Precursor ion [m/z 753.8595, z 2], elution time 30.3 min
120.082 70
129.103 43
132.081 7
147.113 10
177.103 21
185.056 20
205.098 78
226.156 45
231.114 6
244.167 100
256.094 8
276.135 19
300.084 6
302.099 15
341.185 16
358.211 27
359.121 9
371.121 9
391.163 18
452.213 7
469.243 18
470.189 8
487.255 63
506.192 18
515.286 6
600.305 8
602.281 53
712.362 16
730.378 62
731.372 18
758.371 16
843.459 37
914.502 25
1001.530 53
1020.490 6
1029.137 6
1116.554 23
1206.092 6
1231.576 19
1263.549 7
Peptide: FGAN(+0.98)DSALKDENPK
Probability: 99%
Elemental formula: C64H99N17O25; Matched intensity: 86%; Bonds covered: 12 of 13; Protein: Isoamyl acetate-hydrolyzing esterase 1 homolog (IAH1, Q2TAA2); Protein positions: 86-99; Observed mass: 1505.704 Da; Order not fixed by the main ion series: F1-G2
Peaks accounted for: 120.082 imm. F; 129.103 y1-H2O; 147.113 y1; 177.103 a2; 205.098 b2; 226.156 y2-H2O; 244.167 y2; 276.135 b3; 302.099 internal-AN(+0.98)D; 341.185 y3-NH3; 358.211 y3; 359.121 internal-DEN; 391.163 b4; 469.243 y4-H2O; 487.255 y4; 506.192 b5; 602.281 y5; 712.362 y6-H2O; 730.378 y6; 843.459 y7; 914.502 y8; 1001.530 y9; 1116.554 y10; 1231.576 y11; 1263.549 b12

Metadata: Sampled organism(s): Homo sapiens. The spectra were recorded with HCD fragmentation.